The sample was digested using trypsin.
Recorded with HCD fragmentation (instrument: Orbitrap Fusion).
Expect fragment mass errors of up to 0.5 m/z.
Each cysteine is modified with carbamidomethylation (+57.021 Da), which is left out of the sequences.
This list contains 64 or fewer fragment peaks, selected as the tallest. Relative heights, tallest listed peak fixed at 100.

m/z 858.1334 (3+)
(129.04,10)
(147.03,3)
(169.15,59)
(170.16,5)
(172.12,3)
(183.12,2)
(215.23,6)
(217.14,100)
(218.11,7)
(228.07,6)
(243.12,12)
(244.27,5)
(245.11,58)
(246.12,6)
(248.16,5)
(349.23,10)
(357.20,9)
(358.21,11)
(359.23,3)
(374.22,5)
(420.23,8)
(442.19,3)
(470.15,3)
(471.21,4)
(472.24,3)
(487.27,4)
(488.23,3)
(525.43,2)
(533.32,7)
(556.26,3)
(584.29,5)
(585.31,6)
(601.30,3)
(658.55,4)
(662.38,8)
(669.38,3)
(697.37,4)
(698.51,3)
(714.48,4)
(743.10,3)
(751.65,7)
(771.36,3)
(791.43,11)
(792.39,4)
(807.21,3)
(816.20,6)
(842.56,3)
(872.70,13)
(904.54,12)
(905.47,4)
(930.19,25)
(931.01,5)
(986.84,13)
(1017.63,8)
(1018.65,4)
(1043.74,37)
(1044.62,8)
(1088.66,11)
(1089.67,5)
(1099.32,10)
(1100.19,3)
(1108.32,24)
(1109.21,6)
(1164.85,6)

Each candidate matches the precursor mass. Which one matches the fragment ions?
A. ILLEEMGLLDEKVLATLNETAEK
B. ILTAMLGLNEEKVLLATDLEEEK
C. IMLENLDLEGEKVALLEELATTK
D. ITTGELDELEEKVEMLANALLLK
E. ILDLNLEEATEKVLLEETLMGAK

IMLENLDLEGEKVALLEELATTK, labeled C. The number of matched b and y ions is 4 for A, 1 for B, 25 for C, 5 for D and 3 for E.

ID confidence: confident
Fragment ions: 129.04 [y1-H2O] | 147.03 [y1] | 217.14 [a2] | 245.11 [b2] | 248.16 [y2] | 349.23 [y3] | 358.21 [b3] | 359.23 [b3 M+1] | 420.23 [y4] | 487.27 [b4] | 533.32 [y5] | 584.29 [b5-NH3] | 601.30 [b5] | 658.55 [y12^2] | 662.38 [y6] | 697.37 [b6-NH3] | 714.48 [b6] | 751.65 [y14^2] | 791.43 [y7] | 792.39 [y7 M+1] | 816.20 [y15^2] | 872.70 [y16^2] | 904.54 [y8] | 905.47 [y8 M+1] | 930.19 [y17^2] | 986.84 [y18^2] | 1017.63 [y9] | 1018.65 [y9 M+1] | 1043.74 [y19^2] | 1088.66 [y10] | 1089.67 [y10 M+1] | 1099.32 [y20-H2O^2] | 1108.32 [y20^2] | 1164.85 [y21^2]